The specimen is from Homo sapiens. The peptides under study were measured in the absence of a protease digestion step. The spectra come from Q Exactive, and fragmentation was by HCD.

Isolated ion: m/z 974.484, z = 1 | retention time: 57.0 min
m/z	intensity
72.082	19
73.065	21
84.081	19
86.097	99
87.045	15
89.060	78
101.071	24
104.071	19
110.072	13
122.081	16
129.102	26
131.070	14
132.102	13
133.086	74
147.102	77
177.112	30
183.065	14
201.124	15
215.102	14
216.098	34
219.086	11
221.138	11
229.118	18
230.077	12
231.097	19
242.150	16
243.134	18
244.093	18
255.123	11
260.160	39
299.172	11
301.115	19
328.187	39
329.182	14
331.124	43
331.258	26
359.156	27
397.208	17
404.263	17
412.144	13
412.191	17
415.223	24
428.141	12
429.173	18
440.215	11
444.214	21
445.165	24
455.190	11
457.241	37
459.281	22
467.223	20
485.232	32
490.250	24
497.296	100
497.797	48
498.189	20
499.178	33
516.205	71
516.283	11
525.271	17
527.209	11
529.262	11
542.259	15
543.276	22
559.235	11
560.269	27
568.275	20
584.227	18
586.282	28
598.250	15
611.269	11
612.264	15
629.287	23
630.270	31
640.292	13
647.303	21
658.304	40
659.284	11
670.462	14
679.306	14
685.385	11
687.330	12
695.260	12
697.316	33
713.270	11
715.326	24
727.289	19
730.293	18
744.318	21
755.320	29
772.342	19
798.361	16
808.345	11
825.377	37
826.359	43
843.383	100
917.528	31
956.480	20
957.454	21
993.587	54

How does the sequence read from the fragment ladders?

Precursor at m/z 974.484 and 1+, hence neutral mass 973.477 Da.

y-ion ladder, read starting at the C-terminus, from H2O plus a proton (19.018):
y1 132.102: +113.084 = L/I
y ion 560.269: +428.167 = a gap that this step does not resolve
y ion 647.303: +87.034 = S
Whole peptide (MH+) minus the last y ion: 327.18 = a gap that this step does not resolve

b series read N-terminus first; origin at a proton (1.007):
b2 215.102: +214.095 = a gap that could be D + V
b3 328.187: +113.085 = L/I
b4 415.223: +87.036 = S
b5 543.276: +128.053 = Q
b6 658.304: +115.028 = D
b7 772.342: +114.038 = N
b8 843.383: +71.041 = A
Subtracting water and the last b ion from MH+: 113.09 = L/I

Putting the steps together: [214.095]LSQDNAL. This is not a full sequence. I and L are not distinguished.

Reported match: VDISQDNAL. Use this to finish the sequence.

214.095 Da is VD, whose residues add up to 214.095.
Peptide mass: 973.472 Da (calculated).

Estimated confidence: 0.99
Peak labels: y1 132.102, y5 560.269, y6 647.303, b2 215.102, b3 328.187, b4 415.223, b5 543.276, b6 658.304, b7 772.342, b8 843.383, y3-18 299.172, y5-18 542.259, y6-18 629.287, y6-17 630.270, b4-18 397.208, b5-18 525.271, b6-18 640.292, b7-17 755.320, b8-18 825.377, b8-17 826.359, precursor-17 957.454, DNA internal 301.115, ISQ internal 329.182, SQD internal 331.124, QDNA internal 429.173, SQDN internal 445.165, imm V 72.082, imm L/I 86.097, imm Q 101.071